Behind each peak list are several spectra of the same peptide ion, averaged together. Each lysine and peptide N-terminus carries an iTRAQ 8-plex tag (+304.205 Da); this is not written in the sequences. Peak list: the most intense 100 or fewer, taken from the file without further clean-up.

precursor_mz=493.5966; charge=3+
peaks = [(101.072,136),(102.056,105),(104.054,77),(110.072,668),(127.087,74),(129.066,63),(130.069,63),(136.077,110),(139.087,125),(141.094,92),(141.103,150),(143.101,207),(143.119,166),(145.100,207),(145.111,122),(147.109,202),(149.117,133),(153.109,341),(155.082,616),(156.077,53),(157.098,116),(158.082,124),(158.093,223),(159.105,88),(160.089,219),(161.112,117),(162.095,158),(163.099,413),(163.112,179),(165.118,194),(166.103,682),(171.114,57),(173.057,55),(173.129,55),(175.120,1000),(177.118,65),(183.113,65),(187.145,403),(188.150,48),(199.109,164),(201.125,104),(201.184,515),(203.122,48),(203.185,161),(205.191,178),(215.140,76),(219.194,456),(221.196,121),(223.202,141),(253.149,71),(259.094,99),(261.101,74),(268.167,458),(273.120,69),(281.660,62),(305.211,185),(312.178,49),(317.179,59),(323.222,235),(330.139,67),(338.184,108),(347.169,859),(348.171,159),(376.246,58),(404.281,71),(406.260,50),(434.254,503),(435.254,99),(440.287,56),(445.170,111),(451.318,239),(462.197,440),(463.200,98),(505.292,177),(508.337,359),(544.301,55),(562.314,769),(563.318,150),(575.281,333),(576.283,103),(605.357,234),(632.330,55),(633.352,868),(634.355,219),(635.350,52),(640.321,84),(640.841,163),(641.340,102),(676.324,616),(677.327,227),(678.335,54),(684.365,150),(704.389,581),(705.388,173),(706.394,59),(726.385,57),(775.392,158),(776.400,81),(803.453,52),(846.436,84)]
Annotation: y_1 175.120, y_3 347.169, y_4 462.197, y_5 575.281, y_6 676.324, y_7 775.392, y_8 846.436, b_1 434.254, b_2 505.292, b_3 562.314, b_4 633.352, b_5 704.389, b_6 803.453, y_1-17 158.093, y_2-17 273.120, y_3-17 330.139, y_4-17 445.170, b_3-18 544.301, a_1 406.260, a_4 605.357, imm E 102.056, cleaved tag 305.211, y_3 isotope 348.171, b_1 isotope 435.254, y_4 isotope 463.200, b_3 isotope 563.318, y_5 isotope 576.283, b_4 isotope 634.355, b_4 2nd isotope 635.350, y_6 isotope 677.327, y_6 2nd isotope 678.335, b_5 isotope 705.388, b_5 2nd isotope 706.394, y_7 isotope 776.400
Ranking: {"EAGAAVTLDGDR": 0.99}
Modifications: only the fixed ones | Theoretical neutral mass: 1477.7679 Da | Explained intensity: 45% | Protein match: Hydroxycarboxylate dehydrogenase B (hcxB, P30178) | Protein positions: 76-87 | Species: Escherichia coli | Order not shown by the fragments: G10-D11

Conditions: Taxonomy: Escherichia coli. Fragmentation technique: HCD.